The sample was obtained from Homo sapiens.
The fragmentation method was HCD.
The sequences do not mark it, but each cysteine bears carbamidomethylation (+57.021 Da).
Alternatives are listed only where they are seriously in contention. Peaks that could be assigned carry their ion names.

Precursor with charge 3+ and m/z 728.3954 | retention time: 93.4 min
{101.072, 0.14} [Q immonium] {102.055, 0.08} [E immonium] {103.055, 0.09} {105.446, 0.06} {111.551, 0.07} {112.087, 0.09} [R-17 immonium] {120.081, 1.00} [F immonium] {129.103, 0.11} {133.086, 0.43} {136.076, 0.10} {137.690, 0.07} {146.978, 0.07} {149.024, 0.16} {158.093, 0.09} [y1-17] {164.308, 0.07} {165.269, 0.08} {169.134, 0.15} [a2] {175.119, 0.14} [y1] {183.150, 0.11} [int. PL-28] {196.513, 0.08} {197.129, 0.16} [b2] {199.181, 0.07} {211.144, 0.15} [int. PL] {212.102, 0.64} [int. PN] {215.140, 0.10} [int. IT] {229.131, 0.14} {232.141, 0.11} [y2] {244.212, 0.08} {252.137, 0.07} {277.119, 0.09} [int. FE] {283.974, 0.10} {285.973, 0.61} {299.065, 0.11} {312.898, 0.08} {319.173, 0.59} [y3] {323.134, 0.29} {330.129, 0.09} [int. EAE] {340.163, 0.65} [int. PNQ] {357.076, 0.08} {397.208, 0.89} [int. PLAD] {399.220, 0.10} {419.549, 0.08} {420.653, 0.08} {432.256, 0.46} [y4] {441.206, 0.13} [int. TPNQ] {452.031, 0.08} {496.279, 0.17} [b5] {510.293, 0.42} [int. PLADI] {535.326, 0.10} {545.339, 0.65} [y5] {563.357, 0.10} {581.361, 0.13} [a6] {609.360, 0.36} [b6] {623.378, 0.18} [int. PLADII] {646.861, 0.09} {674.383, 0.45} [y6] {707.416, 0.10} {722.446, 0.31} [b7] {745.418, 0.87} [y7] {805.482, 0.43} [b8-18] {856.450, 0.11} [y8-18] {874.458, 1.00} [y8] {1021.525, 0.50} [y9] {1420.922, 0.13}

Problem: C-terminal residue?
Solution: The residue is arginine (R).

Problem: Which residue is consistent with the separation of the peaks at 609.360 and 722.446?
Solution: The two peaks differ by 113.086; this matches leucine or isoleucine (L/I), residue mass 113.084.

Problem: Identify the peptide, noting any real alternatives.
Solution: VPLADIITPNQFEAELLSGR
Posterior probability: 99%

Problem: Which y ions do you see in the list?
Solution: y1, y2, y3, y4, y5, y6, y7, y8 and y9.

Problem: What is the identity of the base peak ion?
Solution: m/z 874.458 is due to y8, that is, the last 8 residues (EAELLSGR), charge 1+.

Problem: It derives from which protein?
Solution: Pyridoxal kinase (PDXK, O00764), residues 141 to 160.

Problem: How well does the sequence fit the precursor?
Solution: From the calculated m/z, 728.3951, an error of +0.5 ppm follows.